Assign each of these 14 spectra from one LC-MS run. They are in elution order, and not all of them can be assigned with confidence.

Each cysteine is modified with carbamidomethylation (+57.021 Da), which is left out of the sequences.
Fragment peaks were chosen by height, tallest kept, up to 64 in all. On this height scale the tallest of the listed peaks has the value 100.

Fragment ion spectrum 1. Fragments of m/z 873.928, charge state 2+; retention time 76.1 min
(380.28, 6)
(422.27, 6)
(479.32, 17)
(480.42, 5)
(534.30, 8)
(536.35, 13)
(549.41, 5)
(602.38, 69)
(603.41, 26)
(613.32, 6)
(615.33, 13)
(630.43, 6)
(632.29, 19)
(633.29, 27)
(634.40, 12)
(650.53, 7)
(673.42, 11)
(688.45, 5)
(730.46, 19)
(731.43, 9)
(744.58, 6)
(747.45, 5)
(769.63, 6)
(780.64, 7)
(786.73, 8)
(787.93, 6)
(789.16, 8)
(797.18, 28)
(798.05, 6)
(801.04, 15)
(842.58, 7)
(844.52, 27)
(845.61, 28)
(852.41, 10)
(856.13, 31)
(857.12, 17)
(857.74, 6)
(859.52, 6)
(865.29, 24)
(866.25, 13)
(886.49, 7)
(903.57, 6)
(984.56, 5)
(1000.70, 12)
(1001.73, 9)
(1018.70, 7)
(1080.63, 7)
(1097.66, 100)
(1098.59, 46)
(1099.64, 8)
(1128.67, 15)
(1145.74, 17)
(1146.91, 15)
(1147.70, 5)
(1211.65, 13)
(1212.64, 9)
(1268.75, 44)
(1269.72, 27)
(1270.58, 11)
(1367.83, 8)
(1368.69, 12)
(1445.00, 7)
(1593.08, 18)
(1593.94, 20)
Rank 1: GPPGAVGNPGVNGAP(ox)GEAGR (0.70)
Measured neutral mass: 1745.841 Da
Peak assignments: y12 (1097.66); y6 (602.38); y12 M+1 (1098.59); y14 (1268.75); y18++ (797.18); y19++ (845.61); y14 M+1 (1269.72); b8-NH3 (633.29); y9 (844.52); y6 M+1 (603.41); precursor-H2O++ (865.29); y18 M+1 (1593.94); y8 or b9-NH3 (730.46); b8-H2O (632.29); y18 (1593.08); b6 (479.32); b14 (1145.74); b14 M+1 (1146.91); b14-NH3 (1128.67); b7 (536.35); y13 (1211.65); b8-NH3 M+1 (634.40); y11 (1000.70); y7 (673.42); y13 M+1 (1212.64); y11 M+1 (1001.73); y15 (1367.83); b8 (650.53); b11-NH3 (886.49); y12-NH3 (1080.63); b11 (903.57); b5 (380.28); y12++ (549.41); b6 M+1 (480.42); b9 (747.45)

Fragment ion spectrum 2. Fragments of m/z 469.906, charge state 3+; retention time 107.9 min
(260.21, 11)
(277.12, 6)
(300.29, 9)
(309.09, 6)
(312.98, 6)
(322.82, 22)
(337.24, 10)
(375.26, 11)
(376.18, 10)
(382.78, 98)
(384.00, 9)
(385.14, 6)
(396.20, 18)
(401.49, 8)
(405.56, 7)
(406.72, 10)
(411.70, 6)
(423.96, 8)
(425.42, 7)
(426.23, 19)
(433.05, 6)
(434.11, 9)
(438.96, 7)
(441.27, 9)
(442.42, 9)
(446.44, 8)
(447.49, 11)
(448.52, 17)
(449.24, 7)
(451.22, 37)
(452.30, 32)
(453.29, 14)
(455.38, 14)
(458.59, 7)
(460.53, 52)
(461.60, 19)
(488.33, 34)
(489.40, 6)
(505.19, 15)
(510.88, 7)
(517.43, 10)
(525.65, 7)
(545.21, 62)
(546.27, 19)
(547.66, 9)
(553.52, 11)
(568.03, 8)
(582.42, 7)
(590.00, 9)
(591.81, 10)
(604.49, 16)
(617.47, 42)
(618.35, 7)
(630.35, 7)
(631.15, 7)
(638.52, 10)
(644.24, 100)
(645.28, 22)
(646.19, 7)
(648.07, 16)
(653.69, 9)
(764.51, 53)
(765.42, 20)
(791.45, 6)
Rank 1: KDDDAVFEIDIK (0.99)
Elemental formula: C62H98N14O23; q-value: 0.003; Measured neutral mass: 1406.696 Da; Termini: one end was not made by the enzyme; Stretches of unproven order: K1-A5, I11-K12
Peak assignments: b6 (644.24); y6++ (382.78); b5 (545.21); y6 (764.51); b8++ (460.53); y5 (617.47); y4 (488.33); b6++ (322.82); b6 M+1 (645.28); y6 M+1 (765.42); b5 M+1 (546.27); b7++ (396.20); y3 (375.26); y2 (260.21); b9++ (517.43); y5 M+1 (618.35); y4 M+1 (489.40); b7 (791.45)

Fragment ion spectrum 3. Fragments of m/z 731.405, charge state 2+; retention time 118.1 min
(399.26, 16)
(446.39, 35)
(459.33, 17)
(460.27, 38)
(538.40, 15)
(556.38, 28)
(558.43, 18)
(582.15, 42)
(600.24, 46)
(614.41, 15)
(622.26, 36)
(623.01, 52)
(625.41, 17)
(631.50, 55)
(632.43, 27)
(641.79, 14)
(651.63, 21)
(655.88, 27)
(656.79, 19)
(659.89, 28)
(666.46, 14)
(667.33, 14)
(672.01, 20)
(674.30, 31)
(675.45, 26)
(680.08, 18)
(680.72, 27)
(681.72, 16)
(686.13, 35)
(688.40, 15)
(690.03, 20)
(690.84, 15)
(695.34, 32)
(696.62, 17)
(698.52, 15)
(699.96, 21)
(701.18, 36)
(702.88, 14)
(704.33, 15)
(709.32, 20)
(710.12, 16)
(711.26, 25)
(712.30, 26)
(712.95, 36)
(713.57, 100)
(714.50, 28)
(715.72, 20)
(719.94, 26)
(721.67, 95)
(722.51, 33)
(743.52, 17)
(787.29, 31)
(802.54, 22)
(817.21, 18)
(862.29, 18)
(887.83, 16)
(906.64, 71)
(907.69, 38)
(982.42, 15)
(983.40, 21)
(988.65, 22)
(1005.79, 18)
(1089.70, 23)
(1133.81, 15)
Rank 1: TVQQVYNAVGALAK (0.99)
Elemental formula: C65H108N18O20; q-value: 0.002; Measured neutral mass: 1460.795 Da; Termini: one end was not made by the enzyme; Stretches of unproven order: T1-V2, Q4-V5, N7-A8, G10-K14
Peak assignments: y9 (906.64); y12++ (631.50); y9 M+1 (907.69); b5 (556.38); y6 (558.43); y8 (743.52); y5 (459.33); b5-H2O (538.40); y11 (1133.81)

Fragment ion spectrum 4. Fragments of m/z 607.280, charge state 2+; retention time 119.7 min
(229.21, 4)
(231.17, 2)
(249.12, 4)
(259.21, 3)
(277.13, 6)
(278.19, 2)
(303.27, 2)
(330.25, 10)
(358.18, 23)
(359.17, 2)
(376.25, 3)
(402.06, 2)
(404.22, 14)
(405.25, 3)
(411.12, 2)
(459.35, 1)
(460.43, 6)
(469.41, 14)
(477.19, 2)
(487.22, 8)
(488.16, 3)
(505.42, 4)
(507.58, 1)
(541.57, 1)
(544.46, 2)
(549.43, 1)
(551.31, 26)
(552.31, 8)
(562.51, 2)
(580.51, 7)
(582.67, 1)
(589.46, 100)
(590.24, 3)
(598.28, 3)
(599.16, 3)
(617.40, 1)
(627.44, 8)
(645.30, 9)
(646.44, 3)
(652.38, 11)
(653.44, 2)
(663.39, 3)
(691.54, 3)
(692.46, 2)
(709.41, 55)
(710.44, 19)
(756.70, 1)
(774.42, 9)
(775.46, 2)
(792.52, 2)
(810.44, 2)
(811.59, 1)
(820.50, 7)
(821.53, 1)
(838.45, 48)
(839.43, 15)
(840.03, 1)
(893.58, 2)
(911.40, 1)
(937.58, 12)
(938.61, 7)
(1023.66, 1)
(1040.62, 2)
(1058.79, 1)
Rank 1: EFVEGTFTFH (0.99)
Elemental formula: C58H76N12O17; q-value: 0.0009; Measured neutral mass: 1212.545 Da; Termini: one end was not made by the enzyme; Stretches of unproven order: E1-F2, F9-H10
Peak assignments: y6 (709.41); y7 (838.45); y4 (551.31); b3-H2O (358.18); y6 M+1 (710.44); y7 M+1 (839.43); y3 (404.22); y8++ (469.41); y8 (937.58); y5 (652.38); b6-H2O (645.30); y4 M+1 (552.31); b4-H2O (487.22); y7-H2O (820.50); y8 M+1 (938.61); b2 (277.13); a2 (249.12); b4 (505.42); b3 (376.25); b2-H2O (259.21); y3 M+1 (405.25); b4-H2O M+1 (488.16); b6-H2O M+1 (646.44); b6 (663.39); precursor-H2O++ (598.28); y2 (303.27); b7-H2O (792.52); b8-H2O (893.58); y5 M+1 (653.44); b3-H2O M+1 (359.17); b7 (810.44); y7-H2O M+1 (821.53); b7 M+1 (811.59)

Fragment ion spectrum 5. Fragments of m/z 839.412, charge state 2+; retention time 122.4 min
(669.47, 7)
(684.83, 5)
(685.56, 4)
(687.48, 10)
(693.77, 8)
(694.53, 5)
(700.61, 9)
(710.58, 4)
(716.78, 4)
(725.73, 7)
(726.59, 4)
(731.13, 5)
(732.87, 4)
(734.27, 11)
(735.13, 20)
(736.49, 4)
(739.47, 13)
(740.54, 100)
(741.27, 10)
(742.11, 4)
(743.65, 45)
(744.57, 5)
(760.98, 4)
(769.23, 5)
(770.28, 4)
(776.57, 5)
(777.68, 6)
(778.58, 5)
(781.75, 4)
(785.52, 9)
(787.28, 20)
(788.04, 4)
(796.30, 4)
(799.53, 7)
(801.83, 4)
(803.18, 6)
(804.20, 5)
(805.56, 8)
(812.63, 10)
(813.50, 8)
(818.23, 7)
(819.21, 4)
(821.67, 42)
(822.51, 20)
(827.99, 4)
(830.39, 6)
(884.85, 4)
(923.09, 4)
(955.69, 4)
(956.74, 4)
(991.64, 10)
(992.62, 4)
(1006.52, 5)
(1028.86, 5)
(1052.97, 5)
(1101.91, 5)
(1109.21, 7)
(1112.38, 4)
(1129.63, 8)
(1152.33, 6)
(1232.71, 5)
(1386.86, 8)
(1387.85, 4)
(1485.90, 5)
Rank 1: ELTTEINTNIEQVSS (0.75)
Measured neutral mass: 1676.809 Da
Peak assignments: y9 (991.64); b6 (687.48); b10 (1129.63); b12 (1386.86); b6-H2O (669.47); b13 (1485.90); y7 (776.57); b12 M+1 (1387.85); y9 M+1 (992.62)

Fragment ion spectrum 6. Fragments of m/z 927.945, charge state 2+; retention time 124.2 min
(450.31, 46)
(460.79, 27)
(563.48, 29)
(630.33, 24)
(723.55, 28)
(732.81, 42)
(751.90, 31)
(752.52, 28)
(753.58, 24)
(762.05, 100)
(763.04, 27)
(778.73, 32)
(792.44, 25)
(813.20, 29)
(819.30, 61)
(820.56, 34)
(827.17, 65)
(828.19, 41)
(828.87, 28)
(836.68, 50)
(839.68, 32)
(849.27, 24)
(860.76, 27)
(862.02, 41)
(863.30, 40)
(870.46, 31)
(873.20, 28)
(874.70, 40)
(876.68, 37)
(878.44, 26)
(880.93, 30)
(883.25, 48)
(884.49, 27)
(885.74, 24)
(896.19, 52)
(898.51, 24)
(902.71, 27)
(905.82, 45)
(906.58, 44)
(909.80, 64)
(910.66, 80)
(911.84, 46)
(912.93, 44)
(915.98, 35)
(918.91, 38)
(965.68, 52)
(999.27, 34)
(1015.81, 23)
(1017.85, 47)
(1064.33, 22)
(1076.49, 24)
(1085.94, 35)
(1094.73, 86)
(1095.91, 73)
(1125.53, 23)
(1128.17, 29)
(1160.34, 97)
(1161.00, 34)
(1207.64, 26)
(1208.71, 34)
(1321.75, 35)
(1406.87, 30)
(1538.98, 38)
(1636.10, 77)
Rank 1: SMVSENLEECIITTTK (0.99)
Elemental formula: C76H131N19O30S2; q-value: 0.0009; Measured neutral mass: 1853.875 Da; Termini: one end was not made by the enzyme; Stretches of unproven order: S1-M2, V3-E5, C10-I11, T13-K16
Peak assignments: y9 (1094.73); y9 M+1 (1095.91); y14++ (819.30); y8 (965.68); y7 (836.68); y4 (450.31); precursor-H2O++ (918.91); y11 (1321.75); y5 (563.48); y10 (1207.64); b6-H2O (630.33)

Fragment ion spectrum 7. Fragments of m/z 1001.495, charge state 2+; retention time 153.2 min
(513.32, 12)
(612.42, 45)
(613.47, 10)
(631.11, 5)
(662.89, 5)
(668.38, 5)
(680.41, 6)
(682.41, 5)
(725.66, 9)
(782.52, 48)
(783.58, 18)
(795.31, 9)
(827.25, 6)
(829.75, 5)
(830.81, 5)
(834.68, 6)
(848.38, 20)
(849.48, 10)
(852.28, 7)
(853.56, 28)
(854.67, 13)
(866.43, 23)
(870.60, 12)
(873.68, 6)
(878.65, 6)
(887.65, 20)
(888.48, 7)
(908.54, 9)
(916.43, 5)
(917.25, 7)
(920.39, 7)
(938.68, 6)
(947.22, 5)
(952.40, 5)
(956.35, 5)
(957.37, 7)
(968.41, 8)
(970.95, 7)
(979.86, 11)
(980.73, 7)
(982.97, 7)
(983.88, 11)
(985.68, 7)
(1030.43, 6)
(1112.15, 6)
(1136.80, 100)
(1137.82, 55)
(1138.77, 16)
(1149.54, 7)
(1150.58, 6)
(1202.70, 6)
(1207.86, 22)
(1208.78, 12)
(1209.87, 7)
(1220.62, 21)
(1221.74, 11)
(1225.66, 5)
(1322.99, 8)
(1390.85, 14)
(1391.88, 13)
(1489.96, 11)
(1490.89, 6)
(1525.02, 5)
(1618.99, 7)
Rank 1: LGCFSDDAPWAGIVQRPL (0.99)
Elemental formula: C90H136N24O26S; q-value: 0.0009; Measured neutral mass: 2000.975 Da; Termini: one end was not made by the enzyme; Stretches of unproven order: L1-F4, S5-D6, P9-W10, Q15-R16, P17-L18
Peak assignments: y10 (1136.80); y10 M+1 (1137.82); y7 (782.52); y5 (612.42); y8 (853.56); b8 (866.43); y11 (1207.86); b11 (1220.62); b8-H2O (848.38); b16++ (887.65); y7 M+1 (783.58); b13 (1390.85); y8 M+1 (854.67); b13 M+1 (1391.88); y4 (513.32); y11 M+1 (1208.78); b14 (1489.96); b11 M+1 (1221.74); y5 M+1 (613.47); b8-H2O M+1 (849.48); b7 (795.31); y6 (725.66); y12 (1322.99); b10 (1149.54); b6 (680.41); b10 M+1 (1150.58); b11-H2O (1202.70); b14 M+1 (1490.89); y14 (1525.02)

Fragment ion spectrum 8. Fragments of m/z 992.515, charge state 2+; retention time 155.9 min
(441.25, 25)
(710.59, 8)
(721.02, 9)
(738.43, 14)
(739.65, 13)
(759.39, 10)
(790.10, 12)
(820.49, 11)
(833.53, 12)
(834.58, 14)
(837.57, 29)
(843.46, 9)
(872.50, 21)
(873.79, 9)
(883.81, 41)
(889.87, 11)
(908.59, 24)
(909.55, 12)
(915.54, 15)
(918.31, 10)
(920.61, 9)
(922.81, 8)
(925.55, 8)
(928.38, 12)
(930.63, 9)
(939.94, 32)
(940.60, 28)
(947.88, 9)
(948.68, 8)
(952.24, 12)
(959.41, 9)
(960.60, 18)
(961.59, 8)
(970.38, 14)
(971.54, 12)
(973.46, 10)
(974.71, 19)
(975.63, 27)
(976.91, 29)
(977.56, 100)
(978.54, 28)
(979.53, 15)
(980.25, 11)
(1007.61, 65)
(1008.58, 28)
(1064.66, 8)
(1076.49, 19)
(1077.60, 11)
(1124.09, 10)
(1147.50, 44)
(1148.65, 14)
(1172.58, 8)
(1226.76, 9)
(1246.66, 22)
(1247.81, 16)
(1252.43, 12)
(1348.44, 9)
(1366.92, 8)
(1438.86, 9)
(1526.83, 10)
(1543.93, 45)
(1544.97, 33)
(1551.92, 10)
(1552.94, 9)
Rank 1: QNVVPTVVAVGSDVDADVLS (0.90)
Elemental formula: C85H142N22O32; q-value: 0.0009; Measured neutral mass: 1983.015 Da; Termini: one end was not made by the enzyme; Stretches of unproven order: Q1-V4, P5-V7, D13-A16, D17-S20
Peak assignments: y10 (977.56); b10 (1007.61); y16 (1543.93); y12 (1147.50); y16 M+1 (1544.97); b8 (837.57); y10 M+1 (978.54); b10 M+1 (1008.58); b4 (441.25); b9 (908.59); y13 (1246.66); y11 (1076.49); y13 M+1 (1247.81); b7 (738.43); y12 M+1 (1148.65); b9 M+1 (909.55); y8 (833.53); y11 M+1 (1077.60); b8-NH3 (820.49); b16 (1551.92); y10-H2O (959.41); b16 M+1 (1552.94); b11 (1064.66)

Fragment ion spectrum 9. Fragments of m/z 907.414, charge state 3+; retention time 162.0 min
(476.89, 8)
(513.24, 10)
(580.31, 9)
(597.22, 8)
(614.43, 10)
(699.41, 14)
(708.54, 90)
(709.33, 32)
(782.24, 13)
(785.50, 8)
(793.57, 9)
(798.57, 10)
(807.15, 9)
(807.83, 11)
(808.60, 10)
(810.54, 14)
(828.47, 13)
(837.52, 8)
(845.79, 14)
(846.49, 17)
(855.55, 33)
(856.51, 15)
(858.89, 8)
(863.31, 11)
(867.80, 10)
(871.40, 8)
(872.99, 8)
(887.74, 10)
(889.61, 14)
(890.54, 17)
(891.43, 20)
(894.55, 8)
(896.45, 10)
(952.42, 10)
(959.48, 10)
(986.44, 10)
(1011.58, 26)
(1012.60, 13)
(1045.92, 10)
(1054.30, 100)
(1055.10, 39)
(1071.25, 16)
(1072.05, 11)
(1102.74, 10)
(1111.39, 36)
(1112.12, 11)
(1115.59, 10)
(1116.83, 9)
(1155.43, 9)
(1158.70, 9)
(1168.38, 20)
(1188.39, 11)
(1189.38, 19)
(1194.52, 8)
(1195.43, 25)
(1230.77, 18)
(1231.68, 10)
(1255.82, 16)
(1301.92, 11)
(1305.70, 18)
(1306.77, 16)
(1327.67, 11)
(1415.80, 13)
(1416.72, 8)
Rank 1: ADSILNPDGFAGFPCDSYNVFTANK (0.90)
Elemental formula: C121H174N30O40S; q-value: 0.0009; Measured neutral mass: 2719.220 Da; Termini: one end was not made by the enzyme; Stretches of unproven order: A1-L5, P7-F10, G12-F13, P14-Y18, N19-V20, F21-A23, N24-K25
Peak assignments: y19++ (1054.30); y12++ (708.54); y20++ (1111.39); b23++ (1230.77); b13 (1305.70); b13 M+1 (1306.77); b20++ (1071.25); y14++ (810.54); y15++ (845.79); y13++ or b15++ (782.24); y12 (1415.80); b6 (614.43); y7 (793.57); y5 (580.31); b6-NH3 (597.22); y12 M+1 (1416.72)

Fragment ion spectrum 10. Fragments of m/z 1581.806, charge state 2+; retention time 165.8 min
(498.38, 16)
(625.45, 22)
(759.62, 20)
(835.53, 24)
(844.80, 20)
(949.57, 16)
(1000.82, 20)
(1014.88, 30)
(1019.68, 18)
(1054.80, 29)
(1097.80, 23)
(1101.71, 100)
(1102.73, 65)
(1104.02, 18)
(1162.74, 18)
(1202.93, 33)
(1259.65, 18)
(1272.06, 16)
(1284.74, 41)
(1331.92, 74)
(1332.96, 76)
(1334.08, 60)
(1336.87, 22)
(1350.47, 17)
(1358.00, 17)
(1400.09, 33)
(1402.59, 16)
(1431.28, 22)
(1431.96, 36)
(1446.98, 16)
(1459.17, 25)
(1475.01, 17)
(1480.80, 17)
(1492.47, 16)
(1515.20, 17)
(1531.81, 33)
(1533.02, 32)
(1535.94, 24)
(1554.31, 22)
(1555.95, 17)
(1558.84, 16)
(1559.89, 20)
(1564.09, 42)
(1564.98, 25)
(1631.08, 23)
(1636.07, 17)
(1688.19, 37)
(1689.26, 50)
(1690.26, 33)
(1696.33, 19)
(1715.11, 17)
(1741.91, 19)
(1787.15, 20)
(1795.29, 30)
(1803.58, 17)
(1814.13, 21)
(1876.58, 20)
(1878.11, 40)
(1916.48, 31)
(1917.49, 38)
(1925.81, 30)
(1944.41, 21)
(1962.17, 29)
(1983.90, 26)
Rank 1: VTYLTAQGDPAEEVVGTVMVSGNQNDLLLK as its M+1 isotope (0.55)
Measured neutral mass: 3161.597 Da (M+1 peak)
Peak assignments: y10 (1101.71); y12 M+1 (1332.96); y12 (1331.92); y10 M+1 (1102.73); y18 M+1 (1917.49); y16 (1688.19); y14 or y29++ (1531.81); y27++ (1400.09); y18 (1916.48); y9 (1014.88); b19 (1962.17); b16 (1631.08); b18-NH3 (1814.13); y17 (1787.15); b7-H2O (759.62); y16++ (844.80); b17-NH3 (1715.11); b14 (1475.01); b15-H2O (1555.95); b13-H2O (1358.00); b9 (949.57); a14 (1446.98)

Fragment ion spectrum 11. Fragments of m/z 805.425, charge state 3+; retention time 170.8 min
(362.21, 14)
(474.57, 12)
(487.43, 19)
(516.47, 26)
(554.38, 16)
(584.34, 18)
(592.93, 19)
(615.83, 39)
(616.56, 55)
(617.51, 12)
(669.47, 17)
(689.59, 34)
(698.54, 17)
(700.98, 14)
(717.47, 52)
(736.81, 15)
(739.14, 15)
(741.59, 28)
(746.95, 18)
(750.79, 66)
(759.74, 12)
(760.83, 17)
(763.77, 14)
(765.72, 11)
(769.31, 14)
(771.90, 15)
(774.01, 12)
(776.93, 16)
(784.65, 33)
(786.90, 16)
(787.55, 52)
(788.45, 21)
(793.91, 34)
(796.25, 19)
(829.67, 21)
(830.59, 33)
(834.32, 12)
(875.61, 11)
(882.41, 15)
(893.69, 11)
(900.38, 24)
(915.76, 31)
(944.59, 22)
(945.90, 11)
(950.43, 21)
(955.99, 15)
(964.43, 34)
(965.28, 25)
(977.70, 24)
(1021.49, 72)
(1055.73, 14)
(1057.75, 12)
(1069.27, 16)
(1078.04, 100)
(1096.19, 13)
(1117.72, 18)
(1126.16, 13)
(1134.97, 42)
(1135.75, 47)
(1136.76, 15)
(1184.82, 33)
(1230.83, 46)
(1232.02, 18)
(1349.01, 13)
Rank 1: FRVLPDTPEEPFALWEILNK (0.90)
Elemental formula: C115H172N26O31; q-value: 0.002; Measured neutral mass: 2413.253 Da; Termini: one end was not made by the enzyme; Stretches of unproven order: F1-L4, P5-T7, P8-E9, P11-A13, L14-W15
Peak assignments: b18++ (1078.04); b17++ (1021.49); b13++ (750.79); y5 (616.56); y10 (1230.83); b19++ (1134.97); y10++ (615.83); y13++ (793.91); b16++ (964.43); b10 (1184.82); y7 (915.76); b13-H2O++ (741.59); b4 (516.47); b15++ (900.38); y16++ (950.43); b7 (829.67); y4 (487.43); b10++ (592.93); y10 M+1 (1232.02); b9 (1055.73); y5 M+1 (617.51)

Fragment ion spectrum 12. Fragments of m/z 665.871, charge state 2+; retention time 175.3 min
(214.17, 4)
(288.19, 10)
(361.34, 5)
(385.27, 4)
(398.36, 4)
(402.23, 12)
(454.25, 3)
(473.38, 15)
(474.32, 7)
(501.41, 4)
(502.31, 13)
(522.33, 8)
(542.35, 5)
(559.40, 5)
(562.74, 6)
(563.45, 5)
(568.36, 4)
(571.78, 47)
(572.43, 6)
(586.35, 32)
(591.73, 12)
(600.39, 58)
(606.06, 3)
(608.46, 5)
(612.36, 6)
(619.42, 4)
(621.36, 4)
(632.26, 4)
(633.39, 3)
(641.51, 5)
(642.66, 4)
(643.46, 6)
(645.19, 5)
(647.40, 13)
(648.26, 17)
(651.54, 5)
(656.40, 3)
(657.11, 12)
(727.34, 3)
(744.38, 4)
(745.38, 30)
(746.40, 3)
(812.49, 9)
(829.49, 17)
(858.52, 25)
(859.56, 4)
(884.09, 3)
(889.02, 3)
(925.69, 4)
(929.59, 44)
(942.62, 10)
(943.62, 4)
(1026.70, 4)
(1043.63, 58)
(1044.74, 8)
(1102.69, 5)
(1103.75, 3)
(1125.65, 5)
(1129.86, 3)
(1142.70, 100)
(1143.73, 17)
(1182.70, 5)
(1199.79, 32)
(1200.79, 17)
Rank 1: ALGFLGGELANVGL (0.99)
Elemental formula: C61H99N15O18; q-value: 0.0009; Measured neutral mass: 1329.727 Da; Termini: one end was not made by the enzyme; Stretches of unproven order: A1-F4, G7-E8
Peak assignments: b12 (1142.70); b11 (1043.63); b10 (929.59); b13 (1199.79); y6 (586.35); b8 (745.38); b9 (858.52); b13 M+1 (1200.79); b12 M+1 (1143.73); y9 (829.49); y5 (473.38); b5 (502.31); y4 (402.23); precursor-H2O++ (657.11); y10 (942.62); y3 (288.19); y9-NH3 (812.49); b11 M+1 (1044.74); b6 (559.40); b13-NH3 (1182.70); b12-NH3 (1125.65); b6-NH3 (542.35); a4 (361.34); b11-NH3 (1026.70); y6-H2O (568.36); y4-NH3 (385.27); a3 (214.17); b9 M+1 (859.56); y10 M+1 (943.62); b8-H2O (727.34); b8 M+1 (746.40)

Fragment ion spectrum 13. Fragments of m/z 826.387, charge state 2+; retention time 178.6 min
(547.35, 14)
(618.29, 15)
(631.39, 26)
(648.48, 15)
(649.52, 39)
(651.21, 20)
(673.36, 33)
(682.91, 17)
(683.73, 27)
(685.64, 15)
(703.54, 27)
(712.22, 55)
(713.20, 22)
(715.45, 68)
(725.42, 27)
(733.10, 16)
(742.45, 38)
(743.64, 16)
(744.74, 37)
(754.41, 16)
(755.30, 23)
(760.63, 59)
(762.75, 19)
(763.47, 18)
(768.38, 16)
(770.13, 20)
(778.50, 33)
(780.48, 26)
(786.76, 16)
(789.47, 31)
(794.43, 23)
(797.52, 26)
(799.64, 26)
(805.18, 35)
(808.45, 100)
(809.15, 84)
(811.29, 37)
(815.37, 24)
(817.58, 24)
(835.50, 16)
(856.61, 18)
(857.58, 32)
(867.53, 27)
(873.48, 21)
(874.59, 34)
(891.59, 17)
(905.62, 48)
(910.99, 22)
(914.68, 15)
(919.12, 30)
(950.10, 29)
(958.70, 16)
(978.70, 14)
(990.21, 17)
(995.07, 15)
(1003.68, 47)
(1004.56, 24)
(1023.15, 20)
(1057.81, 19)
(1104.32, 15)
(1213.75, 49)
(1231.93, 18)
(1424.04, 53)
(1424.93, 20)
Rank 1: LDFTGNLIEDIEDGT (0.65)
Measured neutral mass: 1650.759 Da
Peak assignments: b11-H2O (1213.75); b9 (1003.68); y6 (649.52); b8 (874.59); y7 (778.50); b8-NH3 (857.58); b6-NH3 or y6-H2O (631.39); precursor-H2O++ (817.58); b8-H2O (856.61); y8 (891.59); b6 (648.48)

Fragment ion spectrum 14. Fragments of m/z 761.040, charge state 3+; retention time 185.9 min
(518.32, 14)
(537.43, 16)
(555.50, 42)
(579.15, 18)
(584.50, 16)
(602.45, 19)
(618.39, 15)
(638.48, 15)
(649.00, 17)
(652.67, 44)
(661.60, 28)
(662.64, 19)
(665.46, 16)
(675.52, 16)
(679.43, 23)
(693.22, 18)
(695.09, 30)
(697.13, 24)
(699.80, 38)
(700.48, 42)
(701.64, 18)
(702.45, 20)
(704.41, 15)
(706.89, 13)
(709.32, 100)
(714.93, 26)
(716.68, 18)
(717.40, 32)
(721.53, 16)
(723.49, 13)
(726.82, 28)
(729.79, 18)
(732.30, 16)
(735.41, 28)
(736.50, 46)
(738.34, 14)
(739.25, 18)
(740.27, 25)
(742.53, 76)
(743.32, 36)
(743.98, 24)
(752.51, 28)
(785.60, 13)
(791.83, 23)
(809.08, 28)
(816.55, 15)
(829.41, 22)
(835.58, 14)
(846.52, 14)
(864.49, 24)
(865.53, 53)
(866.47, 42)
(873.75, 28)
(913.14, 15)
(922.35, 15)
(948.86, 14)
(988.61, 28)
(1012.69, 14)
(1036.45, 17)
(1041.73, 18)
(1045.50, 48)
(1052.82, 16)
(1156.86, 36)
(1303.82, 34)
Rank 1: VLTQIGTSIQDFIEAEDDLSS (0.90)
Elemental formula: C98H157N23O39; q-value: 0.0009; Measured neutral mass: 2280.098 Da; Termini: one end was not made by the enzyme; Stretches of unproven order: V1-I5, G6-Q10
Peak assignments: b13++ (709.32); y8 (865.53); b19++ (1045.50); y7 (736.50); b12++ (652.67); b5 (555.50); b11 (1156.86); b12 (1303.82); b18++ (988.61); b15++ (809.08); b16++ (873.75); b11++ (579.15); b10 (1041.73); a6 (584.50); y6 (665.46); y5-H2O (518.32)

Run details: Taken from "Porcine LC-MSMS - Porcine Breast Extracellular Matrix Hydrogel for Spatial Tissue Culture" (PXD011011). The sample analysed here came from Sus scrofa domesticus. Breast fatty tissue homogenised, defatted, decellularised with Triton X-100 or CHAPSO plus lipase, lyophilised; ECM proteins extracted with NaCl and urea/thiourea gradient, pooled, dialysed; LC-MS/MS on LTQ Orbitrap Elite. Recorded for this sample: material: decellularized breast fatty tissue extracellular matrix. Protease: trypsin. These spectra were measured on LTQ Orbitrap Elite. Fragment tolerance: 0.5 m/z.